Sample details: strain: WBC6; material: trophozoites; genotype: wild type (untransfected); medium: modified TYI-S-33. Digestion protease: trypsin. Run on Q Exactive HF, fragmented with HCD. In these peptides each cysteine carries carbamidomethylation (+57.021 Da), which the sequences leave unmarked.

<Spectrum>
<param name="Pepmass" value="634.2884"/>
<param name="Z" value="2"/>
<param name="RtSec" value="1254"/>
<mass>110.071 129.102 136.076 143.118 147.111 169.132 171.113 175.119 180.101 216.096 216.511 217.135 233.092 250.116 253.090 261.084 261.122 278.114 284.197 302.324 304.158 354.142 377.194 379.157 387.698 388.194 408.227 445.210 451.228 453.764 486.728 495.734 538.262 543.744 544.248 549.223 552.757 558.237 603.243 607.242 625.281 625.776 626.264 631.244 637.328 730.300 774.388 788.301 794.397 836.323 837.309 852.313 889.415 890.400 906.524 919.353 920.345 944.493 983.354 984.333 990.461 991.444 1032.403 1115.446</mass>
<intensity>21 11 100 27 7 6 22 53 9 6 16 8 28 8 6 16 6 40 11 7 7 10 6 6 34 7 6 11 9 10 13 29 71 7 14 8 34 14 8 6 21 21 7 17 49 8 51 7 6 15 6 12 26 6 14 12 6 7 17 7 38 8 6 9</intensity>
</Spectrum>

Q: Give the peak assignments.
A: 110.07 -> immonium H, 136.08 -> immonium Y, 175.12 -> y1, 216.10 -> NT internal, 250.12 -> a2, 253.09 -> DH internal, 261.08 -> b2-NH3, 278.11 -> b2, 304.16 -> y2, 354.14 -> TDH internal, 379.16 -> b3, 387.70 -> y6²⁺, 445.21 -> y7²⁺, 451.23 -> y3, 486.73 -> y8-H2O²⁺, 495.73 -> y8²⁺, 538.26 -> y4, 543.74 -> y9-H2O²⁺, 544.25 -> y9-NH3²⁺, 552.76 -> y9²⁺, 625.28 -> p-H2O²⁺, 625.78 -> p-NH3²⁺, 631.24 -> b5, 637.33 -> y5, 774.39 -> y6, 889.42 -> y7, 990.46 -> y8

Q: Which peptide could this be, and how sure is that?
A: YNTDHVSFER
Reliability: very high

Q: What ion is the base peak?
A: The peak at m/z 136.076 belongs to immonium Y, i.e. the immonium ion of tyrosine.

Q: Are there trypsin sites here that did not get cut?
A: Zero.

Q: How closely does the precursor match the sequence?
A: -0.5 ppm, based on a calculated m/z of 634.2887.